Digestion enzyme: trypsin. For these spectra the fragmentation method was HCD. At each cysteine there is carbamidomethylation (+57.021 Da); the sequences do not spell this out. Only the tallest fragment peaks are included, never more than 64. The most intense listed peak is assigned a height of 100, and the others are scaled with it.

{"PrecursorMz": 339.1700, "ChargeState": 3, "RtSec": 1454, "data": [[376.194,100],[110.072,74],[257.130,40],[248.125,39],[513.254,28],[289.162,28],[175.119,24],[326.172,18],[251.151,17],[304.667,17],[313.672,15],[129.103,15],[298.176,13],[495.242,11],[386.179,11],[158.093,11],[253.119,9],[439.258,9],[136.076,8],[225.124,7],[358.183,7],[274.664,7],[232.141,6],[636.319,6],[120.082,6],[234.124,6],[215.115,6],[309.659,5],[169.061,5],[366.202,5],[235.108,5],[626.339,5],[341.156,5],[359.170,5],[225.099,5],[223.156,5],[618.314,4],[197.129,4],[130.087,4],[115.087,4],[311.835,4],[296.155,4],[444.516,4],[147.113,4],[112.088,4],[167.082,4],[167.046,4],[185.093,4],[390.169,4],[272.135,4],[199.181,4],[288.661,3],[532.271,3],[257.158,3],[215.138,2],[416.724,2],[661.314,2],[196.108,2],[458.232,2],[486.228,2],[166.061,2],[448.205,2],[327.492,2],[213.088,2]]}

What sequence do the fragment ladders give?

The neutral mass calculated from the precursor m/z 339.1700 and charge 3+ is 1014.488 Da.

The y series goes from the C-terminus, and its starting value is water plus a proton (19.018):
y1 175.119: +156.101 = R
y2 232.141: +57.022 = G
y3 289.162: +57.021 = G
y4 376.194: +87.032 = S
y5 513.254: +137.060 = H
y6 626.339: +113.085 = L/I
Intact peptide (MH+) less the final y ion: 389.16 = a gap, not read here

Together the steps give (389.16 Da)LHSGGR, with each open stretch written as its mass. L is written for L/I.

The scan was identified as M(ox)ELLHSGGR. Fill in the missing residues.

389.16 Da is M(ox)EL, whose residues add up to 389.162.
The peptide's calculated mass is 1014.492 Da.

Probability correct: 99%
Ion assignments: imm H 110.072 | imm R-NH3 112.088 | y1-NH3 158.093 | y1 175.119 | b2-CH4SO 213.088 | y2-NH3 215.115 | internal LH-CO 223.156 | internal HS 225.099 | y2 232.141 | y5-H2O^2+ 248.125 | internal LH 251.151 | y5^2+ 257.130 | y3-NH3 272.135 | y3 289.162 | y6-H2O^2+ 304.667 | y6^2+ 313.672 | b3-CH4SO 326.172 | y4-H2O 358.183 | y4-NH3 359.170 | y4 376.194 | b3 390.169 | b4-CH4SO 439.258 | y5-H2O 495.242 | y5 513.254 | y6 626.339